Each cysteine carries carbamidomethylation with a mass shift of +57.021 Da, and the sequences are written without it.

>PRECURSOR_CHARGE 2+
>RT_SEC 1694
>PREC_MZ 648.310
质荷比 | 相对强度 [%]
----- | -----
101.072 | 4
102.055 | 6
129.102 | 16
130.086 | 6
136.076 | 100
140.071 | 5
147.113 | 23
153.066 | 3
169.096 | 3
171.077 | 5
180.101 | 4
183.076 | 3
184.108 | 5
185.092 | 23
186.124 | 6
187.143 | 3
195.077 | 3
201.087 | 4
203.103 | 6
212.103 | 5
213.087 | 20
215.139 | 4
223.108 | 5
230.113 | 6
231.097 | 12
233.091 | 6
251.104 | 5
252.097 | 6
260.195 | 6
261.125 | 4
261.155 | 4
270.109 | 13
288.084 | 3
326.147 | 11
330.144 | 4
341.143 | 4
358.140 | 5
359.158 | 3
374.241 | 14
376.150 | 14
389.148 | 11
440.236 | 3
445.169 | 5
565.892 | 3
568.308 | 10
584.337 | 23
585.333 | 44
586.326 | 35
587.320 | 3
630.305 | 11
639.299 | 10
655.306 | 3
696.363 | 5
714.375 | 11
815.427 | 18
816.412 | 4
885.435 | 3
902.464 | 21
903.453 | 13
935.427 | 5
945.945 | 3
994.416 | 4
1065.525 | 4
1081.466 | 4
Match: Q[+0.9840]TYSTEPNNLK
Posterior probability: 95%
Elemental formula: C55H86N14O22
Calculated monoisotopic mass: 1294.6041 Da
Explained intensity: 61%
Observed mass: 1294.605 Da
Residues whose order the peaks leave open: Q1-T2, P7-N8
Assigned peaks: 147.11 (y1) | 260.20 (y2) | 374.24 (y3) | 585.33 (y5) | 714.38 (y6) | 815.43 (y7) | 902.46 (y8) | 1065.53 (y9) | 231.10 (b2) | 129.10 (y1-H2O) | 130.09 (y1-NH3) | 568.31 (y5-NH3) | 696.36 (y6-H2O) | 885.44 (y8-NH3) | 213.09 (b2-H2O) | 376.15 (b3-H2O) | 102.06 (a1) | 203.10 (a2) | 639.30 (p-H2O 2+) | 184.11 (int(PN-CO)) | 212.10 (int(PN)) | 223.11 (int(YS-CO)) | 233.09 (int(YS-H2O)) | 251.10 (int(YS)) | 326.15 (int(PNN)) | 341.14 (int(EPN)) | 136.08 (imm. Y)

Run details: The sample analysed here came from Homo sapiens. Conditions of this sample: material: erythroid cells differentiated from umbilical cord blood; fraction: SCX fraction 1; method: label-free, Q Exactive. Peptides were generated by digestion with trypsin. Fragmented by HCD.